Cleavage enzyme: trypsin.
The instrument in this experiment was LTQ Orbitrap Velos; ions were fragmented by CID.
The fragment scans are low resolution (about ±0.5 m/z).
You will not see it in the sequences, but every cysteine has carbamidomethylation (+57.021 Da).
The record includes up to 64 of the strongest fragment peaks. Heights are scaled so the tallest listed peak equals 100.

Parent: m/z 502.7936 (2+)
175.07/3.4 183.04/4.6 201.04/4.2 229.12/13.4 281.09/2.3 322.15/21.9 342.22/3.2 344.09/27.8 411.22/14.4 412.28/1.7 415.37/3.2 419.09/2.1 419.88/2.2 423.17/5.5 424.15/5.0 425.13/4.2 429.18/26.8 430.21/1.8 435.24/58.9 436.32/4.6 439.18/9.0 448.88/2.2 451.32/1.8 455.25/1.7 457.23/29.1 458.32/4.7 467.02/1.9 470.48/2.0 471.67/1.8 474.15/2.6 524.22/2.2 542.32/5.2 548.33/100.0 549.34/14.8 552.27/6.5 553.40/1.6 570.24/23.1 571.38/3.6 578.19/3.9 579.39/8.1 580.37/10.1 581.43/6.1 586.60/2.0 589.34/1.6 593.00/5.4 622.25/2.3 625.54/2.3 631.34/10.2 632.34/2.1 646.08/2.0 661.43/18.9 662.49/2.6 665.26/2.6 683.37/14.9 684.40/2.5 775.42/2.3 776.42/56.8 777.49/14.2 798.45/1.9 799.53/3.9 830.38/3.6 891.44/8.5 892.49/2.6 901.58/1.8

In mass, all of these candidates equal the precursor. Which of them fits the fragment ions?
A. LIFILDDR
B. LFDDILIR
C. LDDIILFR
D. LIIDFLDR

Candidate C. Count the b and y ions that match: 4 for A, 3 for B, 13 for C and 5 for D.

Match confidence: very high
Peak assignments: 175.07 y1; 201.04 a2; 229.12 b2; 322.15 y2; 344.09 b3; 429.18 a4; 435.24 y3; 436.32 y3 iso1; 439.18 b4-H2O; 457.23 b4; 458.32 b4 iso1; 542.32 a5; 548.33 y4; 549.34 y4 iso1; 552.27 b5-H2O; 553.40 b5-H2O iso1; 570.24 b5; 571.38 b5 iso1; 661.43 y5; 662.49 y5 iso1; 665.26 b6-H2O; 683.37 b6; 684.40 b6 iso1; 776.42 y6; 777.49 y6 iso1; 830.38 b7; 891.44 y7; 892.49 y7 iso1